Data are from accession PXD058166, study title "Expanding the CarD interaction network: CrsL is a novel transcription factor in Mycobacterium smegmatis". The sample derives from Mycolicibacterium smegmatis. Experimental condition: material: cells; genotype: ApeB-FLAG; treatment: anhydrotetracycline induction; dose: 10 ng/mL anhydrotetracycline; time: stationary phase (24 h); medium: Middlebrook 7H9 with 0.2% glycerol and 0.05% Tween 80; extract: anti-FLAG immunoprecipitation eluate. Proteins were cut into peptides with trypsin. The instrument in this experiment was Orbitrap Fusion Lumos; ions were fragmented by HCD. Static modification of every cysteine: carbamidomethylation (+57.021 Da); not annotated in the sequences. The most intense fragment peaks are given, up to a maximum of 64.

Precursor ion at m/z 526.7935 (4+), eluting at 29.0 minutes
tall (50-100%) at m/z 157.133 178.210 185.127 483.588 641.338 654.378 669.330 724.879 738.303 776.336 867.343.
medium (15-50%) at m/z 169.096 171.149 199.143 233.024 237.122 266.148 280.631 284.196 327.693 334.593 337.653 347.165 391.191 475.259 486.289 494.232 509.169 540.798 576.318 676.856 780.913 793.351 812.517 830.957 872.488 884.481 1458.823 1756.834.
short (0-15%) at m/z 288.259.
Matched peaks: 724.88 [y14^2+] | 483.59 [y14^3+] | 171.15 [a2] | 576.32 [y11^2+] | 199.14 [b2] | 540.80 [y10^2+]
Rank 1: VVVVGTTPAEAGSVHAQVVQR
Estimated confidence: 60%